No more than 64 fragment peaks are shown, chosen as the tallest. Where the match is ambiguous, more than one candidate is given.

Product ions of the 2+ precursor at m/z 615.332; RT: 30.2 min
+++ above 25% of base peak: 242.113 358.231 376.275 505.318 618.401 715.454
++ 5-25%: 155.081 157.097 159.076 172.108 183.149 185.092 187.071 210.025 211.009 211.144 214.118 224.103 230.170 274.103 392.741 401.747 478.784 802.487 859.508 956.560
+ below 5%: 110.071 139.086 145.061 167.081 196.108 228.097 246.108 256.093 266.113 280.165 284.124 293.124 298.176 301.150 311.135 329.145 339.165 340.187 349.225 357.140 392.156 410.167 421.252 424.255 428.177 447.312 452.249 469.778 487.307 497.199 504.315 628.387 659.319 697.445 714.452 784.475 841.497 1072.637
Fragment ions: 376.28 = y1, 505.32 = y2, 618.40 = y3, 715.45 = y4, 802.49 = y5, 401.75 = y5^2, 859.51 = y6, 956.56 = y7, 478.78 = y7^2, 187.07 = b2, 274.10 = b3, 428.18 = b5, 487.31 = y2-H2O, 697.45 = y4-H2O, 784.48 = y5-H2O, 392.74 = y5-H2O^2, 841.50 = y6-H2O, 421.25 = y6-H2O^2, 469.78 = y7-H2O^2, 256.09 = b3-H2O, 410.17 = b5-H2O, 497.20 = b6-H2O, 159.08 = a2, 246.11 = a3, 145.06 = GS internal, 155.08 = PG internal, 157.10 = SP-CO internal, 167.08 = SP-H2O internal, 183.15 = PL-CO internal, 185.09 = SP internal, 211.14 = PL internal, 224.10 = SPG-H2O internal, 242.11 = SPG internal, 280.17 = SPL-H2O internal, 298.18 = SPL internal, 329.15 = SPGS internal, 339.17 = PGSP internal, 340.19 = PLE internal, 452.25 = PGSPL internal, 230.17 = tag ion
Peptide candidates:
1) DASPGSPLEK(tmt) (near certain, 99%)
Elemental formula: C50[13C]4H89N12[15N]O19 | Intensity explained: 82% | Protein: Hydroxymethylglutaryl-CoA synthase, mitochondrial (Hmgcs2, P54869) | Location: 428-437 | Organism: Mus musculus | Stretches of unproven order: D1-A2

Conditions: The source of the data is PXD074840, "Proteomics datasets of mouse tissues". The sample originates from Mus musculus. Sample details: strain: C57BL/6N; sex: male and female mixed in TMT set. Cleavage enzyme: trypsin. Instrument used: Orbitrap Exploris 240. Fragmentation used: HCD.